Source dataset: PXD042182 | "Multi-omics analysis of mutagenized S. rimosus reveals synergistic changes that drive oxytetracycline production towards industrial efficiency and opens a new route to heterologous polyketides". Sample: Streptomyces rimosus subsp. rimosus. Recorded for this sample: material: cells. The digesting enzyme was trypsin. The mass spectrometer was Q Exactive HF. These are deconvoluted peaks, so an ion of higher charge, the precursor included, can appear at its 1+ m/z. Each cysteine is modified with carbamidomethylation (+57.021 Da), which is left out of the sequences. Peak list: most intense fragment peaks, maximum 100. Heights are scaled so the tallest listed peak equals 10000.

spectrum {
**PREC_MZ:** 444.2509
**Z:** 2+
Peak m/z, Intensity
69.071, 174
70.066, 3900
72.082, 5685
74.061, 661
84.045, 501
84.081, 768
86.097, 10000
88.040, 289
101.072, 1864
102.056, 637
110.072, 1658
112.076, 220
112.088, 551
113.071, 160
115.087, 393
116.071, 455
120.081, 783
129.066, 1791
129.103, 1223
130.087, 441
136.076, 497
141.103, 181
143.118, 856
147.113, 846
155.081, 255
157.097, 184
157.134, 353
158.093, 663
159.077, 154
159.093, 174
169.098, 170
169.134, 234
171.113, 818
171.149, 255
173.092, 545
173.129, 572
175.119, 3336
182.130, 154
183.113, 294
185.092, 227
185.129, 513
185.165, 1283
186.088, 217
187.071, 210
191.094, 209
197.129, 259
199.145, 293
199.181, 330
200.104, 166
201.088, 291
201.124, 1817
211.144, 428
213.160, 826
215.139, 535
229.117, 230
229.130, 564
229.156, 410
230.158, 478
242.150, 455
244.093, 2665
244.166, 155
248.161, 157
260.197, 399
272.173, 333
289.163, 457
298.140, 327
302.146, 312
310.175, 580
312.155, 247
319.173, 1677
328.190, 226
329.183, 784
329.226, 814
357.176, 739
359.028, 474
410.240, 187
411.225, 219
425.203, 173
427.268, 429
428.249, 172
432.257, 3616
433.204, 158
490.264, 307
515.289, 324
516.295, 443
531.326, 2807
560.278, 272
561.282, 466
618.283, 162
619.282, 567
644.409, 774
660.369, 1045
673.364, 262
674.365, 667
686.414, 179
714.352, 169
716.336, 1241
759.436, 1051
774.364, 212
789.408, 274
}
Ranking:
  GADLVLGSR: 99%
Chemical formula: C37H66N12O13; Error: +0.0 ppm; From protein: Undecaprenyl-phosphate mannosyltransferase (SRIMR7_01155, A0ABY3YS72); Protein's organism: Streptomyces rimosus; Neutral mass: 886.487 Da
Ions assigned:
175.119,y_1
319.173,y_3
432.257,y_4
531.326,y_5
644.409,y_6
759.436,y_7
129.066,b_2
244.093,b_3
357.176,b_4
158.093,y_1-NH3
302.146,y_3-NH3
101.072,a_2
329.183,a_4
143.118,int(LG-CO)
159.077,int(AD-CO)
171.113,int(LG)
185.165,int(LV-CO)
187.071,int(AD)
201.124,int(DL-CO)
213.160,int(LV)
229.117,int(DL)
72.082,imm. V
86.097,imm. L/I
88.040,imm. D
112.088,imm. R-NH3